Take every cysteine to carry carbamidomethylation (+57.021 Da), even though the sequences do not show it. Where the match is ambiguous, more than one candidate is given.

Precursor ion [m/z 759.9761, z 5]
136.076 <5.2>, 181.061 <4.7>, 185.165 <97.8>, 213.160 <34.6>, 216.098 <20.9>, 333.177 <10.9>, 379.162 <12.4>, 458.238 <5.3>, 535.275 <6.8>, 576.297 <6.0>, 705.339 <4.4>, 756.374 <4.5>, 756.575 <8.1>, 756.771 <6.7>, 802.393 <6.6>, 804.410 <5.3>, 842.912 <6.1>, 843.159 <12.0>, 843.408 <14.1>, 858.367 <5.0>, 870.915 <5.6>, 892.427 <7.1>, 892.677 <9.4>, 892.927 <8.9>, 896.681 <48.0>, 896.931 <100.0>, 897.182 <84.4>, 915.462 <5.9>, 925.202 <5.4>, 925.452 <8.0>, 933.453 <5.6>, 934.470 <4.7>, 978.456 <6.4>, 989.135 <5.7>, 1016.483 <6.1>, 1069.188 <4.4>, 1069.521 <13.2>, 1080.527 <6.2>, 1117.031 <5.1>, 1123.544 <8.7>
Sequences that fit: {"VISQYLQSTHAPTHSDYTMTLLDLFEVEKDGEK": "highly likely"}
Formula: C168H259N41O57S; Monoisotopic mass: 3794.8349 Da; Error: +2.4 ppm; Intensity explained: 39%; Bonds covered: 11 of 32; Neutral mass: 3794.844 Da
Fragment annotation:
136.076 <5.2> (immonium Y), 181.061 <4.7> (?), 185.165 <97.8> (a2+), 213.160 <34.6> (b2+), 216.098 <20.9> (?), 333.177 <10.9> (y3+), 379.162 <12.4> (int(SQY)), 458.238 <5.3> (?), 535.275 <6.8> (?), 576.297 <6.0> (y5+), 705.339 <4.4> (y6+), 756.374 <4.5> (precursor-H2O^5), 756.575 <8.1> (precursor-NH3^5), 756.771 <6.7> (precursor-NH3^5 M+1), 802.393 <6.6> (?), 804.410 <5.3> (y7+), 842.912 <6.1> (?), 843.159 <12.0> (?), 843.408 <14.1> (?), 858.367 <5.0> (?), 870.915 <5.6> (?), 892.427 <7.1> (?), 892.677 <9.4> (?), 892.927 <8.9> (?), 896.681 <48.0> (?), 896.931 <100.0> (?), 897.182 <84.4> (?), 915.462 <5.9> (?), 925.202 <5.4> (?), 925.452 <8.0> (?), 933.453 <5.6> (y8+), 934.470 <4.7> (y16++), 978.456 <6.4> (?), 989.135 <5.7> (?), 1016.483 <6.1> (?), 1069.188 <4.4> (y28+++), 1069.521 <13.2> (y28+++ M+1), 1080.527 <6.2> (y9+), 1117.031 <5.1> (y19++), 1123.544 <8.7> (y29+++)

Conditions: Source species: Homo sapiens. The digesting enzyme was trypsin. The experiment used HCD for fragmentation.